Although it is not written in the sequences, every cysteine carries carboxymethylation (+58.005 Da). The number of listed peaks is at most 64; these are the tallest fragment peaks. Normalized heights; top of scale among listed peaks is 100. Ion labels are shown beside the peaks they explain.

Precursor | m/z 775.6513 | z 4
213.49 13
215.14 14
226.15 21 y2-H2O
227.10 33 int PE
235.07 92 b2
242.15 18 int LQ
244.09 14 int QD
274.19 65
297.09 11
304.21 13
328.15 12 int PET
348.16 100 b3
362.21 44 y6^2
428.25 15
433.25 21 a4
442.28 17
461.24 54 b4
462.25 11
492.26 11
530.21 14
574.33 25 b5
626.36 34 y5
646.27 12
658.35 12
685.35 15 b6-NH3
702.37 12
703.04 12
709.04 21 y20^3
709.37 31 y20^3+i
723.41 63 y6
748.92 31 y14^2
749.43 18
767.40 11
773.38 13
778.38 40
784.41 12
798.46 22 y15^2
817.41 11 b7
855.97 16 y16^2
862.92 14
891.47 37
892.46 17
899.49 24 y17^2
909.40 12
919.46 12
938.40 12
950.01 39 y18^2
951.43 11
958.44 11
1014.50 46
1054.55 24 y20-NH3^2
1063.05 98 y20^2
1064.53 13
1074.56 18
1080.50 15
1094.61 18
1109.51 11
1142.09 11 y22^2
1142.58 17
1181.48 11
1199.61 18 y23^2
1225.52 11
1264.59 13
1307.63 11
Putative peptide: SM[+15.9949]IILQDSAPETSDVPRPPPAGTPPERPK
Est. probability: 99%
Calculated monoisotopic mass: 3098.5706 Da | Cleavages seen: 14 of 28 | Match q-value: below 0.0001 | From protein: SH3 and multiple ankyrin repeat domains protein 3 (SHANK3, A0A5F4W1V6) | Position in protein: 967-995 | Protein's organism: Callithrix jacchus | Precursor neutral mass: 3098.576 Da

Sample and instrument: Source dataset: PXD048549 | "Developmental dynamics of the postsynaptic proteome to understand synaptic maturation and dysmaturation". Organisms in this study: Callithrix jacchus and Mus musculus. Postsynaptic density purified by differential and sucrose gradient centrifugation; reduction, carboxymethylation, desalting, trypsin digestion; nano-LC C18 250 min gradient on Q Exactive HF-X, positive mode, top-10 data-dependent acquisition, label-free quantification. Experimental condition: health: normal; time: adult; extract: postsynaptic density fraction. Proteins were proteolysed with trypsin. Run on Q Exactive HF-X, fragmented with HCD.